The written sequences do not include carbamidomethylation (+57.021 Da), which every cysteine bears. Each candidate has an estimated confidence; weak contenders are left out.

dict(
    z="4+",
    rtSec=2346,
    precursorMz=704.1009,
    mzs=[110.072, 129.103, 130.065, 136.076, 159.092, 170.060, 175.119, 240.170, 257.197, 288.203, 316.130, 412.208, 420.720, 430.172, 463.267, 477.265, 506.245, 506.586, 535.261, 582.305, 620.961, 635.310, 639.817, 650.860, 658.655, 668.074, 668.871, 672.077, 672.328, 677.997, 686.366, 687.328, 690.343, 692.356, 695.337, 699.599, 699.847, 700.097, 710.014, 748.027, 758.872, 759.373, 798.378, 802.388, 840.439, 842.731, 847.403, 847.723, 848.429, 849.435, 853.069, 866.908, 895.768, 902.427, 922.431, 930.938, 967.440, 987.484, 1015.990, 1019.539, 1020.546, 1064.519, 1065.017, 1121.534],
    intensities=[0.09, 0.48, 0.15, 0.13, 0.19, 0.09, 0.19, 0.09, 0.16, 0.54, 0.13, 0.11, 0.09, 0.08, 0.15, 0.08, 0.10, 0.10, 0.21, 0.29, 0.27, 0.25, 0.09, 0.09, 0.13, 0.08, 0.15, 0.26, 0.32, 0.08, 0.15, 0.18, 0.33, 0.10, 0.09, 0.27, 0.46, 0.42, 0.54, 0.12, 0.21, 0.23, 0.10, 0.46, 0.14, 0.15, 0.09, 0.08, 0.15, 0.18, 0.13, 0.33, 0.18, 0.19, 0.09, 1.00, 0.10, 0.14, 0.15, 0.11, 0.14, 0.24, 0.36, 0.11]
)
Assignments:
* 175.119 = y1 +R
* 288.203 = y2 +I
* 692.356 = y6
* 582.305 = y10++
* 639.817 = y11++ +D
* 690.343 = y12++ +T
* 758.872 = y13++ +H
* 506.245 = y13+++
* 802.388 = y14++ +S
* 535.261 = y14+++
* 866.908 = y15++ +E
* 902.427 = y16++ +A
* 930.938 = y17++ +G
* 620.961 = y17+++
* 987.484 = y18++ +L
* 658.655 = y18+++
* 1015.990 = y19++ +G
* 1064.519 = y20++ +P
* 710.014 = y20+++
* 1121.534 = y21++ +N
* 748.027 = y21+++
* 853.069 = y23+++ +WE
* 895.768 = y24+++ +K
* 672.077 = y24++++
* 257.197 = b2 +KK
* 129.103 = b2++
* 686.366 = b5 +WEN
* 840.439 = b7 +PG
* 420.720 = b7++
* 477.265 = b8++ +L
* 842.731 = b23+++
* 922.431 = y17-NH3++
* 240.170 = b2-NH3
* 412.208 = b7-NH3++
* 759.373 = b14-H2O++
* 699.599 = p-H2O++++
* 699.847 = p-NH3++++
* 316.130 = int WE
* 430.172 = int WEN
* 110.072 = Imm-H
* 159.092 = Imm-W
* 672.328 = y24++++ 13C
* 700.097 = p-NH3++++ 13C
* 1065.017 = y20++ 13C
Suggested sequence: KKWENPGLGAESHTDSLRN[Deamidated]SSTEIR
How sure: very strong, 99%
Other candidates: none found
Modified residues: deamidation on N19
Molecular formula: C118H189N37O43
Matched intensity: 81%
Protein match: LIM domain and actin-binding protein 1 (LIMA1, Q9UHB6)
Taxon: Homo sapiens
Observed mass: 2812.374 Da
Residues whose order the peaks leave open: W3-E4, S16-N19, S20-E23

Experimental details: Material from Homo sapiens was analysed. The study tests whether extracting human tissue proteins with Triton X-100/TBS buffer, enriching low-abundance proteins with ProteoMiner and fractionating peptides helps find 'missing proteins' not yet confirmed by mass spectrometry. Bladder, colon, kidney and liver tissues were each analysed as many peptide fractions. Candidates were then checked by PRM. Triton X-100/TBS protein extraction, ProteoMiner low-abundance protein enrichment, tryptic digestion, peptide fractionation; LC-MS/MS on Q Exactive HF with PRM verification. Peptides were produced with trypsin as the protease. Spectra were acquired by HCD fragmentation.